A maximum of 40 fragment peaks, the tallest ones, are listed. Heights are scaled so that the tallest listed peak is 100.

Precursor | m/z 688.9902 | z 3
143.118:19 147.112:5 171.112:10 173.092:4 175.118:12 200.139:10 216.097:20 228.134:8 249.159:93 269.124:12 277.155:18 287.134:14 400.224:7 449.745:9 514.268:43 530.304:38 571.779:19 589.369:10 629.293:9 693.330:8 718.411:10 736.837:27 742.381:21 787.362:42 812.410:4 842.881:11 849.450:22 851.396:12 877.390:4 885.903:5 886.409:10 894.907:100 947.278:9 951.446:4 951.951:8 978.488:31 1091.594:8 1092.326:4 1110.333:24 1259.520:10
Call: YISQTSQDDERPDLGNAR
Conf.: firm, 99%
Mass error: -1.0 ppm
Cleavages seen: 12 of 17
Precursor neutral mass: 2063.949 Da
Labelled peaks: 143.118: internal LG-CO | 171.112: internal LG | 175.118: y1 | 216.097: internal SQ | 249.159: a2 | 277.155: b2 | 449.745: y8++ | 514.268: y9++ | 530.304: y5 | 571.779: y10++ | 629.293: y11++ | 736.837: y13++ | 742.381: y7 | 787.362: y14++ | 842.881: y15-NH3++ | 851.396: y15++ | 885.903: y16-H2O++ | 894.907: y16++ | 951.446: y17++ | 951.951: y17++ isotope
Apparently also in the isolation window: ATNLEMESNLKK [z=2] - 147.112: y1 | 173.092: b2 | 287.134: b3 | 589.369: y5 | 718.411: y6 | 849.450: y7 | 978.488: y8

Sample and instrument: The sample derives from Glycine max. Soybean seeds were inoculated with the rhizobacteria Rhizobium sp. SL42, Hydrogenophaga sp. SL48, or both, with or without Bradyrhizobium japonicum, and grown under optimal or 150 mM NaCl conditions. Leaf proteomes were compared between inoculated and control plants to study growth promotion and salt stress responses. Sample conditions: material: leaf; setting: growth chamber, vermiculite; time: 28 days after planting. Digestion was done with trypsin. The instrument in this experiment was Q Exactive HF.